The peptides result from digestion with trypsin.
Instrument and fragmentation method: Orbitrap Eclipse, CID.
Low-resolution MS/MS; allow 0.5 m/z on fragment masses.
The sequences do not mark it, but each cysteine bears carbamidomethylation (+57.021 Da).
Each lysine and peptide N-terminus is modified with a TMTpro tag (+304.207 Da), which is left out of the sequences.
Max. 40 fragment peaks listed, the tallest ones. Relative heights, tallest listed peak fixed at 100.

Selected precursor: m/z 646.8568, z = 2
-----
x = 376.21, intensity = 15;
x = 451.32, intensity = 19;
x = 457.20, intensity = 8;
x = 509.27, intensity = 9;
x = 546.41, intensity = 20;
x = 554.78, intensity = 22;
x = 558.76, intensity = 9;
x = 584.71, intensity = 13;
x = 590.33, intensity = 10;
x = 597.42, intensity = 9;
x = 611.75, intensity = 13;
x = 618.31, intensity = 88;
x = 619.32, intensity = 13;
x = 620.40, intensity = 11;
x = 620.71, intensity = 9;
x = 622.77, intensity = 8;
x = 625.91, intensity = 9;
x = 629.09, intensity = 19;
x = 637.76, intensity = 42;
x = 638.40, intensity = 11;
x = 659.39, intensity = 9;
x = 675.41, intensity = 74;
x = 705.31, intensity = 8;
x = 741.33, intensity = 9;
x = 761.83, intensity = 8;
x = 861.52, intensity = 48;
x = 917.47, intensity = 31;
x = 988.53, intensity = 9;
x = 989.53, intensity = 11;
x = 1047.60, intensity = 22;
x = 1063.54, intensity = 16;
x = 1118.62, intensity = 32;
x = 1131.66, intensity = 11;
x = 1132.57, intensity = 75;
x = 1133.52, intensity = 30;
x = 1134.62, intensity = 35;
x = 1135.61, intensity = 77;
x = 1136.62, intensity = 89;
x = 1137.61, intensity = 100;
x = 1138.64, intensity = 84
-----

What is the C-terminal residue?
R = arginine.

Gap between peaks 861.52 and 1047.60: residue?
A difference of 186.08 is observed; it matches tryptophan (W), residue mass 186.08.

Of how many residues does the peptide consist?
It contains 8 residues.

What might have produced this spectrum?
AGLEWWAR
P(correct): 0.99

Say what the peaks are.
618.31 → y4
675.41 → b4
861.52 → b5
637.76 → precursor-H2O 2+
1118.62 → b7
917.47 → y7
1047.60 → b6
546.41 → b3
376.21 → b1
619.32 → y4 isotope

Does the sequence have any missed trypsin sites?
No missed sites.

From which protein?
HTH tetR-type domain-containing protein (KY5_3771c, A0A291QAQ8), residues 104 to 111.

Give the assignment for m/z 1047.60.
m/z 1047.60 is identified as b6, representing the first 6 residues (AGLEWW), charge 1+.